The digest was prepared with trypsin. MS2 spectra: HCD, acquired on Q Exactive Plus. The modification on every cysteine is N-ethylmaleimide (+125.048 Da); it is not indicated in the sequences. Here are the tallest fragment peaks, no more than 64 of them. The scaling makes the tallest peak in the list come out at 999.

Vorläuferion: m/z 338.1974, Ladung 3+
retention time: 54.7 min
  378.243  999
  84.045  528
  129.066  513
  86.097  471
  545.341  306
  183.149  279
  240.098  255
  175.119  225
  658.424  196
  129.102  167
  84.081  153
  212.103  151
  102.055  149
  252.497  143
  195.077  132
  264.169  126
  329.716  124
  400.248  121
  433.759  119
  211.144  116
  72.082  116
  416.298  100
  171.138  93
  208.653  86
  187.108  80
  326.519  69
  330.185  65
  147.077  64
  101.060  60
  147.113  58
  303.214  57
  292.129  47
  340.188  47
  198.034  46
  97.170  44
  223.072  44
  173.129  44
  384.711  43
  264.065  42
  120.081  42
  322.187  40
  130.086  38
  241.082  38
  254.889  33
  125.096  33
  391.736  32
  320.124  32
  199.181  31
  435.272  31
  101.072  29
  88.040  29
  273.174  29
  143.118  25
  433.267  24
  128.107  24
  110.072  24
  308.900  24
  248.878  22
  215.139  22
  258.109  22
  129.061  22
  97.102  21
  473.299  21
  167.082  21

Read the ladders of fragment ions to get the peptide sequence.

Charge 3+ and m/z 338.1974 put the neutral mass of the precursor at 1011.570 Da.

We read the y series from the C-terminus, starting from water plus a proton (19.018):
y1 175.119: +156.101 = R
y2 303.214: +128.095 = K
y3 416.298: +113.084 = L/I
y4 545.341: +129.043 = E
y5 658.424: +113.083 = L/I
Last y -> MH+ (whole peptide): 354.15 = an unassigned stretch

So far the sequence reads [gap 354.15]LELKR, with masses in place of the unread parts. L = Leu or Ile.

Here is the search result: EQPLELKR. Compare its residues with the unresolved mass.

EQP weighs 354.154, for the gap of 354.15.
Peptide mass: 1011.571 Da (calculated).

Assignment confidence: 99%
Assigned peaks: 175.119 y1, 303.214 y2, 416.298 y3, 208.653 y3(2+), 545.341 y4, 273.174 y4(2+), 658.424 y5, 329.716 y5(2+), 378.243 y6(2+), 252.497 y6(3+), 258.109 b2, 264.169 y4-18(2+), 433.267 y7-18(2+), 433.759 y7-17(2+), 240.098 b2-18, 241.082 b2-17, 102.055 a1, 183.149 internal PL-28, 211.144 internal PL, 340.188 internal PLE, 84.045 Imm-E-18, 84.081 Imm-K-17, 86.097 Imm-L/I, 101.072 Imm-Q